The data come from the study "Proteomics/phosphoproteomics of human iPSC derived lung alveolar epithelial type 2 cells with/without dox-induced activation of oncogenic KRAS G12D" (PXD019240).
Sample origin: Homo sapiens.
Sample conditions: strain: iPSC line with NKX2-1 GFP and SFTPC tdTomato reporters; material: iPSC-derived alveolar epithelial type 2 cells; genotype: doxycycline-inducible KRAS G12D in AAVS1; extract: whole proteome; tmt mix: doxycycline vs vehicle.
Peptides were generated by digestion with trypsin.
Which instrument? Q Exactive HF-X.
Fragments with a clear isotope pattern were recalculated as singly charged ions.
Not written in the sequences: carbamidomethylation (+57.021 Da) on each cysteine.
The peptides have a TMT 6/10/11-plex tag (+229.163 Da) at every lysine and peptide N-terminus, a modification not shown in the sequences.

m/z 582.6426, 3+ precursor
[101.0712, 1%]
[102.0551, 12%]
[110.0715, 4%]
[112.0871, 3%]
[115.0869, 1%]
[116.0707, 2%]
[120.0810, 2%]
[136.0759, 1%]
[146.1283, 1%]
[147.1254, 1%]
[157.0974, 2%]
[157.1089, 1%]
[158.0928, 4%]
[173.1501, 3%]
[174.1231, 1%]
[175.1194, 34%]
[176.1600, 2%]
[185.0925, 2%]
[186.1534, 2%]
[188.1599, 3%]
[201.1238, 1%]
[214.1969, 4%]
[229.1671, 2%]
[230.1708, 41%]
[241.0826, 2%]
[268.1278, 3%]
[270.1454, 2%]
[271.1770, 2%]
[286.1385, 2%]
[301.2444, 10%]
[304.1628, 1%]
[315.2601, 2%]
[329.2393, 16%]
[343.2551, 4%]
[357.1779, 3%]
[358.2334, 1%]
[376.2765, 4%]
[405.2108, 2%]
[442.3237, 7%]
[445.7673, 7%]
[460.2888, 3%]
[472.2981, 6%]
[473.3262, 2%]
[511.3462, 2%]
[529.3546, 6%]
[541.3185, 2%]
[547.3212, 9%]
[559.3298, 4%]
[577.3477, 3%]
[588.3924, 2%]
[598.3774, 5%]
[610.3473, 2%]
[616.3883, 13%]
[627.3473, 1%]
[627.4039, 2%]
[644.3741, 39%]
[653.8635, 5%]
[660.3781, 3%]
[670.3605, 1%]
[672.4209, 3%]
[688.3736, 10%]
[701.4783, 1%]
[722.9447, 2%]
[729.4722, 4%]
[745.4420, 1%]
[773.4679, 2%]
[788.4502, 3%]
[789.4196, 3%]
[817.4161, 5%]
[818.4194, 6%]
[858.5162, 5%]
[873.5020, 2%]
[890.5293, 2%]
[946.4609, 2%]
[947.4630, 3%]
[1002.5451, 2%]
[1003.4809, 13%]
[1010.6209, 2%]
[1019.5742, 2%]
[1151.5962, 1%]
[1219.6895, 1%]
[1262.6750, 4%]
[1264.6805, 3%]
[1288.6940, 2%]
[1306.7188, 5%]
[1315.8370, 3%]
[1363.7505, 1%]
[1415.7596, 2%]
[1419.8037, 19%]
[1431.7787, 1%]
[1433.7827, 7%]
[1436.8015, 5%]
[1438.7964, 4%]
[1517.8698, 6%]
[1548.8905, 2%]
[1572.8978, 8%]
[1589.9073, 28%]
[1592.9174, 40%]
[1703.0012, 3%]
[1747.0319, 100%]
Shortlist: {"LESEEEGVPSTAIR": "99%"}
Modified residues: only the fixed ones; Molecular formula: C71[13C]4H125N18[15N]O28; Theoretical neutral mass: 1744.9046 Da; Error: +0.8 ppm; Matched intensity: 34%; Residues whose order the peaks leave open: T11-I13
Peak identities:
ion	m/z
E immonium	102.06
R-17 immonium	112.09
y1-18	157.11
y1-17	158.09
y1	175.12
whole tag	230.17
internal-EGV-18	268.13
y2-17	271.18
internal-EGV	286.14
a1	315.26
b1	343.26
internal-PSTA	357.18
y4	460.29
b2	472.30
b3-18	541.32
y5	547.32
b3	559.33
y6-17	627.35
y6	644.37
a4	660.38
b4-18	670.36
b4	688.37
a5	789.42
b5	817.42
b6	946.46
b7	1003.48